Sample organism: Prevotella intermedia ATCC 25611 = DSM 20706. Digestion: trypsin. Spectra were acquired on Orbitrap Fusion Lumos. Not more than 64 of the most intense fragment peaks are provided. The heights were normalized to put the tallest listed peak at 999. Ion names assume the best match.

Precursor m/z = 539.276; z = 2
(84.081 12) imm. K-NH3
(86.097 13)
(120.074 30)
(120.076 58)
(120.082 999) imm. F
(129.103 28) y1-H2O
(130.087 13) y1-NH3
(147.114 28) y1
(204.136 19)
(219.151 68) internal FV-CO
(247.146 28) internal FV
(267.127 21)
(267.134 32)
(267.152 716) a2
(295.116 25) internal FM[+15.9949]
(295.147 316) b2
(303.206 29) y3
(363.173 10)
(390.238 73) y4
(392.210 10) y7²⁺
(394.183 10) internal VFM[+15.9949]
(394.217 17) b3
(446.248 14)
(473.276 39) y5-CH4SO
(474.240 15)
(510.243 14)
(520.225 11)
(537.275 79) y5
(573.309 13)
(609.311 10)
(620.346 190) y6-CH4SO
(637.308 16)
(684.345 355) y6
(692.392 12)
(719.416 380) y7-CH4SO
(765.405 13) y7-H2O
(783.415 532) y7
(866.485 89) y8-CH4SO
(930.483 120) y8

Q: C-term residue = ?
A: K (lysine).

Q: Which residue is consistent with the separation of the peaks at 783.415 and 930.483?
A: The match is phenylalanine (F): gap 147.068, residue mass 147.068.

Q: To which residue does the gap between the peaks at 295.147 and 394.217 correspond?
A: The residue matching the gap of 99.070 is valine (V), residue mass 99.068.

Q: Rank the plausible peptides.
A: {"FFVFM[+15.9949]SGVK": "near certain"}

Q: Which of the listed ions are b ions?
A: b2 and b3.

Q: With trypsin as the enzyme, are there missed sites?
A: Missed sites: 0.

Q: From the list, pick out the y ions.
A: y1, y3, y4, y5, y6, y7 and y8.

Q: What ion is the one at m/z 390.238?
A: Assignment for m/z 390.238: y4, i.e. the last 4 residues (SGVK), charge 1+.